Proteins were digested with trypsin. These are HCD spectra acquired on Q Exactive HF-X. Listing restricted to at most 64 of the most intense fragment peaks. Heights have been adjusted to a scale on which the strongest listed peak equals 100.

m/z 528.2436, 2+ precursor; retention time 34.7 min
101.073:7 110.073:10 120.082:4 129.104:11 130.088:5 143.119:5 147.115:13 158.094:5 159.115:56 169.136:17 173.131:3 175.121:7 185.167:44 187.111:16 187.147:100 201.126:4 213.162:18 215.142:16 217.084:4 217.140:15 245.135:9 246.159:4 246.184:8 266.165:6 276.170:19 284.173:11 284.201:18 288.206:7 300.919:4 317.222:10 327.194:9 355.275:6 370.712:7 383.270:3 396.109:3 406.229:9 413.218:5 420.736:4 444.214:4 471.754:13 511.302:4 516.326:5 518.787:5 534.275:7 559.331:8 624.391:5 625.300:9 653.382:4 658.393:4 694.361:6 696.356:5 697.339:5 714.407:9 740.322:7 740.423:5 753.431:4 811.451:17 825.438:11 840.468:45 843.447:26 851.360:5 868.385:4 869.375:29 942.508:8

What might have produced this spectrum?
SVEDSFN(+0.98)TR (good)

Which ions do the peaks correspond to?
159.12 (a2) | 869.38 (y7) | 276.17 (y2) | 187.11 (b2) | 625.30 (y5) | 175.12 (y1) | 740.32 (y6) | 158.09 (y1-17) | 851.36 (y7-18) | 120.08 (Imm-F)

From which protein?
Glucose-6-phosphate 1-dehydrogenase (zwf, A0AB35FZT4, Leuconostoc gelidum), residues 388 to 396; number of other genes with the same peptide: 1.

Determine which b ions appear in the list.
b2.